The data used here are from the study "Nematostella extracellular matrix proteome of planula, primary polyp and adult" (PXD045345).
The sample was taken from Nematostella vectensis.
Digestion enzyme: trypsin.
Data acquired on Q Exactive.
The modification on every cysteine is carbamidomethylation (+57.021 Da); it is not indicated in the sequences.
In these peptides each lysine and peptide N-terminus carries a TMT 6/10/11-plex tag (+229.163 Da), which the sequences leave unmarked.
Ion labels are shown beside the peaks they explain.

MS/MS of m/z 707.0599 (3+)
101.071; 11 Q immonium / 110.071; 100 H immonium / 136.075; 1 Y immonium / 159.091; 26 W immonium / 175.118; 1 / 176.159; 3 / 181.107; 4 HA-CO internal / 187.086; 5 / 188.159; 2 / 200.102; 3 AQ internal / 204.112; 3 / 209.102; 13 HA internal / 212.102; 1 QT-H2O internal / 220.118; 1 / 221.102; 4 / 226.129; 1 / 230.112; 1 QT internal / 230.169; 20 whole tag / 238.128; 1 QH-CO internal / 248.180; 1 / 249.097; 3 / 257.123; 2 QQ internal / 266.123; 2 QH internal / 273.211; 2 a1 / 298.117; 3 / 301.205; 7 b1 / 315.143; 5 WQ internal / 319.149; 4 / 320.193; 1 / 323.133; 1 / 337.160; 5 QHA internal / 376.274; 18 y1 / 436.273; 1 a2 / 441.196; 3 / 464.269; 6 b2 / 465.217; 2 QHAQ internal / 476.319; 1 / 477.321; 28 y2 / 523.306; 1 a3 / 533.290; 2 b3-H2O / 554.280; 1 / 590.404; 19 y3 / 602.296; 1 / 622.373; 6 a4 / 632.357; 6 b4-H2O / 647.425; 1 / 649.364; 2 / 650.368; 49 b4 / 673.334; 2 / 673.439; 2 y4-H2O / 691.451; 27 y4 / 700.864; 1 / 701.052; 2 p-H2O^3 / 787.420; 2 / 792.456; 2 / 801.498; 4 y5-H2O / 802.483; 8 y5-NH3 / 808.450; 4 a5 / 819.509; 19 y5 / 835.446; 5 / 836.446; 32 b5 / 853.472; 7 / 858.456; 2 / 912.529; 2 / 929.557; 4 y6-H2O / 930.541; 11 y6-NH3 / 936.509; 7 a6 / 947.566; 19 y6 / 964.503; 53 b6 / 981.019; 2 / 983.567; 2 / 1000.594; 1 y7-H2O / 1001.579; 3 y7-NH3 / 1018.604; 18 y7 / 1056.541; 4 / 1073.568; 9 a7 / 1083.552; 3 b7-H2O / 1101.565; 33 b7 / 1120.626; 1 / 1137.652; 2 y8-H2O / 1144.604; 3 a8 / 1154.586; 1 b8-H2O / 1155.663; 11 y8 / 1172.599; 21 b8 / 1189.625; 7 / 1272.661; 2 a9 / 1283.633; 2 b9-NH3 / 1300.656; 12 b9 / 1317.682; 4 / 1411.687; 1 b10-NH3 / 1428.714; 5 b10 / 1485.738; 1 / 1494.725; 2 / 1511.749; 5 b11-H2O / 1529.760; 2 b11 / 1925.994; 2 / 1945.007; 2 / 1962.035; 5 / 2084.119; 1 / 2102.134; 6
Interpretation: AYSVWQHAQQTLTK
Reliability: 0.99
Competing matches: none
Modified residues: only the fixed ones
Chemical formula: C91[13C]8H153N23[15N]2O26
Theoretical neutral mass: 2118.1628 Da
Precursor mass error: -2.3 ppm
Bonds covered: 12 of 13
Order not fixed by the main ion series: S3-V4